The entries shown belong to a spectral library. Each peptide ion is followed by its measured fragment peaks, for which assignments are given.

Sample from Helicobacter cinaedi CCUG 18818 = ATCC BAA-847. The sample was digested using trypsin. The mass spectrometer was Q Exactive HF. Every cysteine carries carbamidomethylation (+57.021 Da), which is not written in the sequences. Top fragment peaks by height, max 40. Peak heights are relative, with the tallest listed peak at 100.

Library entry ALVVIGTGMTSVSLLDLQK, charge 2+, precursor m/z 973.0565
147.113	4	y1
157.134	15	a2
171.149	6	int VV-CO
185.128	46	b2
185.165	8	int LV-CO
199.144	7	int VV
213.160	7	int LV
239.175	14	?
242.149	5	int LQ
257.161	4	y2-H2O
258.144	6	y2-NH3
275.171	5	y2
284.196	100	b3
298.212	4	?
312.229	6	int LVV
341.217	7	?
355.271	16	a4
383.265	44	b4
388.255	10	y3
397.283	8	?
429.234	4	int SLLD
440.289	5	?
442.268	4	?
454.304	4	?
496.353	4	b5
503.282	20	y4
616.366	13	y5
729.464	7	?
816.488	24	y7
915.552	7	y8
929.475	3	?
1002.582	12	y9
1103.630	16	y10
1234.667	6	y11
1291.693	17	y12
1392.746	11	y13
1431.761	8	y14-H2O
1432.747	5	y14-NH3
1449.762	32	y14
1562.850	11	y15
P(correct): 99%